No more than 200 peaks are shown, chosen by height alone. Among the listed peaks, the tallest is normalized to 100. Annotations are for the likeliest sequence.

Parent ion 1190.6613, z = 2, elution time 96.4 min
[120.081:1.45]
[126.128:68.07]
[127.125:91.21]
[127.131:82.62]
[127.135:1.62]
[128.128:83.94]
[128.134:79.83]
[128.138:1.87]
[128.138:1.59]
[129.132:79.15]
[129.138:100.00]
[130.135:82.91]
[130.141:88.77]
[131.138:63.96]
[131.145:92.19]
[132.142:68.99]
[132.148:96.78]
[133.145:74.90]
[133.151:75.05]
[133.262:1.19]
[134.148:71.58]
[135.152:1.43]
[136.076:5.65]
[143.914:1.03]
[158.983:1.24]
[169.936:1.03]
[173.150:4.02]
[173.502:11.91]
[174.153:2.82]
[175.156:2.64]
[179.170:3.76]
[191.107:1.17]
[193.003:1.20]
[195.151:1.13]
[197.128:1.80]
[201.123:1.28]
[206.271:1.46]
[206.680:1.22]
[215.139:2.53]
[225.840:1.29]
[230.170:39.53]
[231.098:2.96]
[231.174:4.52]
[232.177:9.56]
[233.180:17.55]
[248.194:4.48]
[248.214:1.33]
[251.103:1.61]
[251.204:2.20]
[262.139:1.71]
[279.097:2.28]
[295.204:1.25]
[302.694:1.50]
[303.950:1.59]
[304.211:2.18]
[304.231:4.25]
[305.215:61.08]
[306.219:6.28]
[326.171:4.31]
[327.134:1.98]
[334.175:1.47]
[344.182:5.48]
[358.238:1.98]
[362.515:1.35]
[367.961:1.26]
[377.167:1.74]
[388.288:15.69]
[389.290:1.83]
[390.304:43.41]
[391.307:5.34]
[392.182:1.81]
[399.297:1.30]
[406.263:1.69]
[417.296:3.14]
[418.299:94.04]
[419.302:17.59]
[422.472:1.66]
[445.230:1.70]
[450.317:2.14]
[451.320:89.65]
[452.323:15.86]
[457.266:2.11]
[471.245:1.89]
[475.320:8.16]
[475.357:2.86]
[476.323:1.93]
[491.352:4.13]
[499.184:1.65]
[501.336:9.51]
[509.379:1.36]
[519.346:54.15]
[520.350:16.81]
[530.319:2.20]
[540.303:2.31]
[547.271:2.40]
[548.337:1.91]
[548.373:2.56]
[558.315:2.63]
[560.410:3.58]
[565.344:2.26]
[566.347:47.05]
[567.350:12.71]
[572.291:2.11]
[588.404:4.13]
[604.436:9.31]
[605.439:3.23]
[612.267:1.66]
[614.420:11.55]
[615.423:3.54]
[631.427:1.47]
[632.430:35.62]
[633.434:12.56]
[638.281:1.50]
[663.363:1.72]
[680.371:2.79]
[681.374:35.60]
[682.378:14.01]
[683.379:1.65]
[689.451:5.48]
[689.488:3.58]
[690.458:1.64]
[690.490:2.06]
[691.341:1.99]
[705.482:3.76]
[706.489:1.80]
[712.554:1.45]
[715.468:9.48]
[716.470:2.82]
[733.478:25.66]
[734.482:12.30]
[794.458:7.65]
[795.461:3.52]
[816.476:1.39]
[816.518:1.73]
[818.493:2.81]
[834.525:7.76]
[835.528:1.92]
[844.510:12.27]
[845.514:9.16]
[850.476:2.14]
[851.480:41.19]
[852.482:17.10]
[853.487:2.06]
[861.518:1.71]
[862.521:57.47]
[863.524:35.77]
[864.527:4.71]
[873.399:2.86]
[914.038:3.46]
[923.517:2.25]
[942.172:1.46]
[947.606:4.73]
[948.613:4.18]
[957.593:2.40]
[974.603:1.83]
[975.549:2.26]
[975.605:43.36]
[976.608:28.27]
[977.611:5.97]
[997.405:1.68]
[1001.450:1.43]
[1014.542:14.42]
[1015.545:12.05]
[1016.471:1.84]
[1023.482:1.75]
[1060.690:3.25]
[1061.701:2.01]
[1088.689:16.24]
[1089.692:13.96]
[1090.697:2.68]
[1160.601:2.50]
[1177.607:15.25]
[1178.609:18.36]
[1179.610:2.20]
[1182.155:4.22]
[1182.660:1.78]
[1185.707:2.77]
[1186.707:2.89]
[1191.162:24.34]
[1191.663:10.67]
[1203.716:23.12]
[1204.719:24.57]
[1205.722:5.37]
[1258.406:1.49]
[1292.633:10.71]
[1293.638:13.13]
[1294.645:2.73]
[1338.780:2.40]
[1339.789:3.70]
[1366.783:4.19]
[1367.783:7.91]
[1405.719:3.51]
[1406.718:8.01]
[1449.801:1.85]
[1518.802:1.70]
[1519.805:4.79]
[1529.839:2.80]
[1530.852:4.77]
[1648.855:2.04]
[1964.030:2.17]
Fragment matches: 451.320 y1 +K(tmtpro); 566.347 y2 +D; 681.374 y3 +D; 794.458 y4 +I; 851.480 y5 +G; 1014.542 y6 +Y; 1177.607 y7 +Y; 1292.633 y8 +D; 1405.719 y9 +I; 1518.802 y10 +L; 418.299 b1 +(tmtpro)-L; 519.346 b2 +T; 632.430 b3 +L; 733.478 b4 +T; 862.521 b5 +E; 975.605 b6 +L; 1088.689 b7 +I; 1203.716 b8 +D; 1366.783 b9 +Y; 1529.839 b10 +Y; 548.337 y2-H2O; 663.363 y3-H2O; 501.336 b2-H2O; 614.420 b3-H2O; 715.468 b4-H2O; 844.510 b5-H2O; 957.593 b6-H2O; 1185.707 b8-H2O; 390.304 a1; 491.352 a2; 604.436 a3; 705.482 a4; 834.525 a5; 947.606 a6; 1060.690 a7; 1338.780 a9; 1182.155 precursor-NH3++; 197.128 int(TL-H2O); 215.139 int(TL); 231.098 int(TE); 251.103 int(DY-CO); 279.097 int(DY); 326.171 int(LTE-H2O); 327.134 int(YY); 334.175 int(YGI); 344.182 int(LTE); 392.182 int(IDY); 445.230 int(TLTE); 457.266 int(LTEL); 471.245 int(ELID); 499.184 int(DYYG); 136.076 immonium Y; 305.215 whole tag; 126.128 reporter; 127.125 reporter; 127.131 reporter; 127.135 reporter; 128.128 reporter; 128.134 reporter; 128.138 reporter; 128.138 reporter; 129.132 reporter; 129.138 reporter; 130.135 reporter; 130.141 reporter; 131.138 reporter; 131.145 reporter; 132.142 reporter; 132.148 reporter; 133.145 reporter; 133.151 reporter; 134.148 reporter; 135.152 reporter; 306.219 whole tag isotope; 391.307 a1 isotope; 419.302 b1 isotope; 452.323 y1 isotope; 520.350 b2 isotope; 567.350 y2 isotope; 605.439 a3 isotope; 615.423 b3-H2O isotope; 633.434 b3 isotope; 682.378 y3 isotope; 683.379 y3 2nd isotope; 706.489 a4 isotope; 716.470 b4-H2O isotope; 734.482 b4 isotope; 795.461 y4 isotope; 835.528 a5 isotope; 845.514 b5-H2O isotope; 852.482 y5 isotope; 853.487 y5 2nd isotope; 863.524 b5 isotope; 864.527 b5 2nd isotope; 948.613 a6 isotope; 976.608 b6 isotope; 977.611 b6 2nd isotope; 1015.545 y6 isotope; 1061.701 a7 isotope; 1089.692 b7 isotope; 1090.697 b7 2nd isotope; 1178.609 y7 isotope; 1179.610 y7 2nd isotope; 1182.660 precursor-NH3++ isotope; 1186.707 b8-H2O isotope; 1204.719 b8 isotope; 1205.722 b8 2nd isotope; 1293.638 y8 isotope; 1294.645 y8 2nd isotope; 1339.789 a9 isotope; 1530.852 b10 isotope
Proposed sequence: (tmtpro)-LTLTELIDYYGIDDK(tmtpro) 99%
Explained intensity: 89%
Cleavages seen: 14 of 14
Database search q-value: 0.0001
Observed mass: 2379.308 Da

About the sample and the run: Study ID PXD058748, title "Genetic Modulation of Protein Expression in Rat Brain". Material from Rattus norvegicus was analysed. Sample conditions: material: whole brain. Cleavage enzyme: trypsin. Peptides were fragmented with HCD and the spectra were recorded on Orbitrap Fusion.